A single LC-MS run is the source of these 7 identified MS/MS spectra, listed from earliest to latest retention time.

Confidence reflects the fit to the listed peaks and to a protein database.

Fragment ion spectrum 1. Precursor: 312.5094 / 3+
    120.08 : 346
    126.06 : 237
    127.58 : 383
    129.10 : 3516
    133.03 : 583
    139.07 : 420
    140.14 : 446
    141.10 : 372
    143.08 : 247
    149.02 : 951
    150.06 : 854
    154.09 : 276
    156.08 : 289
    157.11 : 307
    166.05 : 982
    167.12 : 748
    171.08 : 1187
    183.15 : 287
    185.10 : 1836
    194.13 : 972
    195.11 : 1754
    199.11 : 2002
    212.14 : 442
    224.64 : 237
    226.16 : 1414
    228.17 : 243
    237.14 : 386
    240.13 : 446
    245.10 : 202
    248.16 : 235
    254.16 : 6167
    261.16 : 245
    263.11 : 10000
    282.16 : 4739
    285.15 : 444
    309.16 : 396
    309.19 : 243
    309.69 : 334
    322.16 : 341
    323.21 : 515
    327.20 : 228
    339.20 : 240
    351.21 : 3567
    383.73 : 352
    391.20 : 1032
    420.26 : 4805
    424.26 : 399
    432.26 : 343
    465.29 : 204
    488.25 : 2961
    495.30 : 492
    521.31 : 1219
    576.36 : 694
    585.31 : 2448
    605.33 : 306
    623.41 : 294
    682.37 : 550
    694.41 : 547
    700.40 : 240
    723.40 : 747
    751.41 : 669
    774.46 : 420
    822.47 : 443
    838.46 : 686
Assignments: 127.58 = b2++ | 166.05 = y1+ | 167.12 = internal PP-CO | 195.11 = internal PP | 199.11 = y2-CH4SO+ | 224.64 = b4++ | 226.16 = internal PK | 237.14 = b2-NH3+ | 245.10 = y2-H2O+ | 254.16 = b2+ | 263.11 = y2+ | 323.21 = internal PPK | 327.20 = y3-CH4SO+ | 351.21 = b3+ | 391.20 = y3+ | 420.26 = internal PPPK | 424.26 = y4-CH4SO+ | 488.25 = y4+ | 521.31 = y5-CH4SO+ | 585.31 = y5+ | 774.46 = y7-CH4SO+ | 838.46 = y7+
Likeliest peptide: PRPPPKPM(+15.99) (confident, 99%)
Share of listed intensity explained: 61%; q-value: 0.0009

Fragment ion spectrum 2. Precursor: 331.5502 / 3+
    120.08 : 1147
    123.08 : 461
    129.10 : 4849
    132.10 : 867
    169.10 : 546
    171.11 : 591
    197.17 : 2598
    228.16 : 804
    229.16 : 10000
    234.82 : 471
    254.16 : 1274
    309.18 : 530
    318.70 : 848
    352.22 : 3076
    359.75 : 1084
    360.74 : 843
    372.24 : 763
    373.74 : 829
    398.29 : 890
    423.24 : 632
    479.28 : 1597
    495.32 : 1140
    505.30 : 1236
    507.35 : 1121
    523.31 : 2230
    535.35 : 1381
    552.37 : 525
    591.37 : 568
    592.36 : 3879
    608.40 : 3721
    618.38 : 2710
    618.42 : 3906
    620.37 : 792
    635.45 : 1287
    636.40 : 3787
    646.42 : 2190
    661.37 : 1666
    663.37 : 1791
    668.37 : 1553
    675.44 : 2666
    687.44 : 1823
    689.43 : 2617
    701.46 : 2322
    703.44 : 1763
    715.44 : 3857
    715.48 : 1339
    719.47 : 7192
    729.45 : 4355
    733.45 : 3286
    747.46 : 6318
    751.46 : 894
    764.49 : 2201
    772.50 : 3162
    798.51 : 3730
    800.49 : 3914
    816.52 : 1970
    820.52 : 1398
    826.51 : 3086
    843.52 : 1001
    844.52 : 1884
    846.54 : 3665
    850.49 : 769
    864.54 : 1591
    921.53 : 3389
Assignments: 132.10 = y1+ | 229.16 = y2+ | 373.74 = b6-H2O++ | 398.29 = internal IKR | 523.31 = internal KRHT | 535.35 = internal IKRH | 646.42 = b5-NH3+ | 733.45 = y6-H2O+ | 747.46 = b6-NH3+ | 751.46 = y6+ | 764.49 = b6+ | 844.52 = b7-NH3+ | 846.54 = y7-H2O+ | 864.54 = y7+
Likeliest peptide: KIKRHTPL (probable, 95%)
Share of listed intensity explained: 27%; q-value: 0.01

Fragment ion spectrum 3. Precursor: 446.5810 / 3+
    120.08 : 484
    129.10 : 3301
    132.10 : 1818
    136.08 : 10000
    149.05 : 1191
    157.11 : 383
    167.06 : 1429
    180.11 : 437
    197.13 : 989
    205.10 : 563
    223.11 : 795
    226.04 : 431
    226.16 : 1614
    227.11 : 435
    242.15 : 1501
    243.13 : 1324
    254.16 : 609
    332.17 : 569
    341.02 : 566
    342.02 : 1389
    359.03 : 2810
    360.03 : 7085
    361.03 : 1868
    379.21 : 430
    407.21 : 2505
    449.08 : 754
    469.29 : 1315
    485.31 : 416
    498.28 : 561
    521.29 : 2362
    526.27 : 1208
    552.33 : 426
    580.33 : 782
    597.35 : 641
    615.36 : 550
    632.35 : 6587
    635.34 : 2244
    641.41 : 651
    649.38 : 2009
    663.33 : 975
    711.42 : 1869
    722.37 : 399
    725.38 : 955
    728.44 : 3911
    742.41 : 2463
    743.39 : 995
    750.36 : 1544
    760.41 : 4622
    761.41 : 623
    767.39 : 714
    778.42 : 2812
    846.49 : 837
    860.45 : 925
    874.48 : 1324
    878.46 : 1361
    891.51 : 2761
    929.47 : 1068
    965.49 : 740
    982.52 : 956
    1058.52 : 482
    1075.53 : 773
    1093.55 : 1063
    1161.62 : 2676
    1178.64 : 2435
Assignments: 132.10 = y1+ | 254.16 = b2+ | 332.17 = b6++ | 498.28 = a5+ | 526.27 = b5+ | 635.34 = a6+ | 663.33 = b6+ | 722.37 = a7+ | 750.36 = b7+ | 860.45 = b8-H2O+ | 878.46 = b8+ | 965.49 = b9+ | 1093.55 = b10+
Likeliest peptide: RPSQGHSKSQLL (probable, 90%)
Share of listed intensity explained: 13%; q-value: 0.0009; From protein: YLP motif-containing protein 1 (YLPM1, P49750); Species: Homo sapiens

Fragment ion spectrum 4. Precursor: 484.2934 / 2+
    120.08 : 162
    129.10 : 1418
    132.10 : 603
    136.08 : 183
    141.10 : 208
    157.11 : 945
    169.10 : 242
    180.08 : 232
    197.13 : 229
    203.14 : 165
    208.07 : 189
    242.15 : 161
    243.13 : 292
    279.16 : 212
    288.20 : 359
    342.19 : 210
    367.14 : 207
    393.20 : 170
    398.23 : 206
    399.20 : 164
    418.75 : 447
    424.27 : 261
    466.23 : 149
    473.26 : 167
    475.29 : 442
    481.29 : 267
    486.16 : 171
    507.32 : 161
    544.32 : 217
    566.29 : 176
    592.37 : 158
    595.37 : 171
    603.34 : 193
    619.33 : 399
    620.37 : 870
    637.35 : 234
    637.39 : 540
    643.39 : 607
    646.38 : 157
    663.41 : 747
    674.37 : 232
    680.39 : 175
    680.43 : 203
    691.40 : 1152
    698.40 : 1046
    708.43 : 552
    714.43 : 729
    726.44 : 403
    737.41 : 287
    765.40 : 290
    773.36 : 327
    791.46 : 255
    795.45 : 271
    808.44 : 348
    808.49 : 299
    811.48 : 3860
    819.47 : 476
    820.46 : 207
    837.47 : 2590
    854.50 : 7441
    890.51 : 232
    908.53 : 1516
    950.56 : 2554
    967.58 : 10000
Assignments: 132.10 = y1+ | 242.15 = y2-H2O+ | 243.13 = y2-NH3+ | 418.75 = b8++ | 424.27 = b4+ | 475.29 = parent-H2O++ | 481.29 = b5+ | 544.32 = y5+ | 620.37 = b6-NH3+ | 637.39 = b6+ | 643.39 = y6+ | 680.43 = a7+ | 691.40 = b7-NH3+ | 708.43 = b7+ | 714.43 = y7+ | 811.48 = y8+ | 819.47 = b8-NH3+ | 967.58 = parent+
Likeliest peptide: RPAVGRAQL (confident, 99%)
Share of listed intensity explained: 45%; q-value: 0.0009; From protein: Nondiscriminating glutamyl-tRNA synthetase EARS2, mitochondrial (EARS2, Q5JPH6); Species: Homo sapiens

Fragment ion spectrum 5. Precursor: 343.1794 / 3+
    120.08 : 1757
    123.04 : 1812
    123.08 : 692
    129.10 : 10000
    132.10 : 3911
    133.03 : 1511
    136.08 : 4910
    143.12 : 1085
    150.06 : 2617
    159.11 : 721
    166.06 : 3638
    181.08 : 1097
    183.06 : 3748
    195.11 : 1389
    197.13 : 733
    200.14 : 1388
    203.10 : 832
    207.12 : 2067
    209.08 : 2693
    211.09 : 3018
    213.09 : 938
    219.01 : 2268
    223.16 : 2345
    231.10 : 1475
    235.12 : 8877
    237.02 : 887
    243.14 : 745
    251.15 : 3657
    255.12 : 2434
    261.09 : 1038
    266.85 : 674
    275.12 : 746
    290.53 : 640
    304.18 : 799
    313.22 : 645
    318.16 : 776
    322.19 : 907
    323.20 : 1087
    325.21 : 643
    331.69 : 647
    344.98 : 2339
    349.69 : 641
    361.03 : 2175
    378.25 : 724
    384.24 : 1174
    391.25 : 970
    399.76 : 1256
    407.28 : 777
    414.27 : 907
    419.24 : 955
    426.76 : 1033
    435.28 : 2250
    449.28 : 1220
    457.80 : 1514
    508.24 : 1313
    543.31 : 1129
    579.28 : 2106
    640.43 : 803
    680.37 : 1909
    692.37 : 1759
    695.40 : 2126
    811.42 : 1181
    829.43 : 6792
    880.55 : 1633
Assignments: 150.06 = y1+ | 261.09 = y2-H2O+ | 318.16 = b3-H2O+ | 508.24 = y4+ | 579.28 = y5+ | 692.37 = y6+ | 811.42 = y7-H2O+ | 829.43 = y7+
Likeliest peptide: TPHLAKTEM (probable, 90%)
Share of listed intensity explained: 15%; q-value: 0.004; From protein: Transcriptional regulator ERG (ERG, P11308); Species: Homo sapiens

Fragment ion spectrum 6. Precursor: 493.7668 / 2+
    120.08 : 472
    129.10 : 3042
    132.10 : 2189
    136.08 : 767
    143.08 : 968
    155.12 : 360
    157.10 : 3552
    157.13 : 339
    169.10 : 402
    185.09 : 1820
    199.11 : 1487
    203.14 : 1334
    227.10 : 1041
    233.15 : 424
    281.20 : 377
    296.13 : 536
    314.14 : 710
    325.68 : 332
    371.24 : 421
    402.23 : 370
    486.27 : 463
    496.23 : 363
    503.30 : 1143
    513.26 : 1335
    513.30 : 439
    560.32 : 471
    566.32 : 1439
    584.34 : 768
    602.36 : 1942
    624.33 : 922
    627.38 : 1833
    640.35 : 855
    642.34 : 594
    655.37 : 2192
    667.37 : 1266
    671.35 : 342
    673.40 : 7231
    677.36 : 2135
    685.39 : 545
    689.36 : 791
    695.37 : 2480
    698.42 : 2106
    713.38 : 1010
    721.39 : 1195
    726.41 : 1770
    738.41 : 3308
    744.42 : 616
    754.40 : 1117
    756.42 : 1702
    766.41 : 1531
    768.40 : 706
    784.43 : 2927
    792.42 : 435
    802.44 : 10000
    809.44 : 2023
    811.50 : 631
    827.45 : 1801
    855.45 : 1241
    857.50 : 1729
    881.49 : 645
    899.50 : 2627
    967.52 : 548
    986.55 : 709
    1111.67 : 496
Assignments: 132.10 = y1+ | 157.10 = a2+ | 185.09 = b2+ | 199.11 = internal PE-CO | 227.10 = internal PE | 233.15 = y2+ | 296.13 = b3-H2O+ | 314.14 = b3+ | 486.27 = y4-NH3+ | 503.30 = y4+ | 602.36 = y5+ | 673.40 = y6+ | 784.43 = y7-H2O+ | 802.44 = y7+ | 881.49 = y8-H2O+ | 899.50 = y8+
Likeliest peptide: SPEAVRNTL (confident, 99%)
Share of listed intensity explained: 42%; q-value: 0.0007; From protein: Glutaminase kidney isoform, mitochondrial (GLS, O94925); Species: Homo sapiens

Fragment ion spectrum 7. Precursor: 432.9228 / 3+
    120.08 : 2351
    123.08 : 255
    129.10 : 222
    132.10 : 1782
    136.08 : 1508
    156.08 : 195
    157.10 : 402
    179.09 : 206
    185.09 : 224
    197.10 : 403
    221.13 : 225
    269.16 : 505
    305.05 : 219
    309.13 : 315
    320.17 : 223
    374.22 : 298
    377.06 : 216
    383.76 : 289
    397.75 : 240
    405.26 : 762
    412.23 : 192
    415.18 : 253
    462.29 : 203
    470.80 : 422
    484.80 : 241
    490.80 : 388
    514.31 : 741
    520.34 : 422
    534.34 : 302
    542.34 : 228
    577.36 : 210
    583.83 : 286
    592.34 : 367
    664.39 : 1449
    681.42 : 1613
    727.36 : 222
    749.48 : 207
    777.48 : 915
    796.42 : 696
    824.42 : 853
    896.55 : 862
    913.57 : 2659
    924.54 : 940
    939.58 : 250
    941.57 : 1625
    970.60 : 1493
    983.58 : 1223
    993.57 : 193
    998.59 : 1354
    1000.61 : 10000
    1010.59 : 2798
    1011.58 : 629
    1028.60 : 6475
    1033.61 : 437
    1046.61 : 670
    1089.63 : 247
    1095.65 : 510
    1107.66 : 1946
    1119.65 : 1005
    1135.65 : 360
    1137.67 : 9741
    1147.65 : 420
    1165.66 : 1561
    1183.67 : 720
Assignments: 120.08 = imm F | 132.10 = y1+ | 157.10 = a2+ | 185.09 = b2+ | 269.16 = y2+ | 397.75 = b7++ | 412.23 = b4+ | 462.29 = b8-H2O++ | 664.39 = b6-NH3+ | 681.42 = b6+ | 777.48 = b7-NH3+ | 913.57 = a8+ | 924.54 = b8-NH3+ | 941.57 = b8+ | 1000.61 = a9+ | 1010.59 = b9-H2O+ | 1011.58 = b9-NH3+ | 1028.60 = b9+ | 1095.65 = y9-NH3+ | 1137.67 = a10+ | 1147.65 = b10-H2O+ | 1165.66 = b10+
Likeliest peptide: SPRALRLFSHL (confident, 99%)
Share of listed intensity explained: 68%; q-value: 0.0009; From protein: Nurim (NRM, Q8IXM6); Species: Homo sapiens

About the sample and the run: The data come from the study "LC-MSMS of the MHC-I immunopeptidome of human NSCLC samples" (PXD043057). This one is from Homo sapiens. Sample conditions: material: lung tumor tissue; clinical group: non-small cell lung carcinoma; extract: MHC class I immunoprecipitation (W6/32), eluted peptides. Protease digestion: not performed. The data come from orbitrap.